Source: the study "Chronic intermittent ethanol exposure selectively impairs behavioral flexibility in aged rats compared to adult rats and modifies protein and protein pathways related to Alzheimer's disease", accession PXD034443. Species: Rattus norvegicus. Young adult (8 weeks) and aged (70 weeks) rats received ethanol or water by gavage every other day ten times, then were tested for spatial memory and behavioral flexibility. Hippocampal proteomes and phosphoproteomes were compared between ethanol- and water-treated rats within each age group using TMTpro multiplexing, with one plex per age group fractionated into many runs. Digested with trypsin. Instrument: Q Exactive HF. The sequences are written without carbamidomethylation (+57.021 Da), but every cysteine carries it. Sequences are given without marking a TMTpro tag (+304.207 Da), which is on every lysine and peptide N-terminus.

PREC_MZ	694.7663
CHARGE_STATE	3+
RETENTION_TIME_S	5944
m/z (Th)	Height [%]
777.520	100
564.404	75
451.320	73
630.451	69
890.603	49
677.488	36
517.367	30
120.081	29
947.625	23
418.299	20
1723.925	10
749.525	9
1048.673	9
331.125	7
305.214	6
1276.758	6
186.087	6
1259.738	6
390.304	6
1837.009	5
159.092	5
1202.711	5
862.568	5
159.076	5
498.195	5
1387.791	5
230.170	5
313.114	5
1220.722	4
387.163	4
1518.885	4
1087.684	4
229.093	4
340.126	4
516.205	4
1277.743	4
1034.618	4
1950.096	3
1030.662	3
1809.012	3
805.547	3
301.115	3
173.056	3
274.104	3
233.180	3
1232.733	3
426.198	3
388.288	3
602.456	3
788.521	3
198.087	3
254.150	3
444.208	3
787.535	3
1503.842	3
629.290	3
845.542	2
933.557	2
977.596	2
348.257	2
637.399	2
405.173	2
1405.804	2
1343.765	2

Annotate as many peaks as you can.
y1 +K (451.320), y2 +L (564.404), y3 +L (677.488), y4 +Q (805.547), y5 +G (862.568), y6 +D (977.596), y7 +G (1034.618), b1 +I (418.299), b2 +V (517.367), b3 +L (630.451), b4 +F (777.520), b5 +L (890.603), b6 +G (947.625), b7 +T (1048.673), b9 +GD (1220.722), b10 +G (1277.743), b11 +Q (1405.804), b12 +L (1518.885), y4-H2O (787.535), y4-NH3 (788.521), y5-NH3 (845.542), b7-H2O (1030.662), b8-H2O (1087.684), b9-H2O (1202.711), b10-H2O (1259.738), b11-H2O (1387.791), a1 (390.304), a3 (602.456), a4 (749.525), GT internal (159.076), GD internal (173.056), GQ internal (186.087), TGD internal (274.104), DGQ internal (301.115), GTGD internal (331.125), immonium F (120.081), whole tag (305.214)

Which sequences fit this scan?
IVLFLGTGDGQLLK
Reliability: 0.99
Also possible: n/a

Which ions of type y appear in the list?
y1, y2, y3, y4, y5, y6 and y7.

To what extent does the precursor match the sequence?
The deviation from the calculated m/z of 694.7655 is +1.2 ppm.

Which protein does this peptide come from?
Plexin C1 (Plxnc1, A0A8I5ZKT8), residues 573 to 586; number of other genes with the same peptide: 1.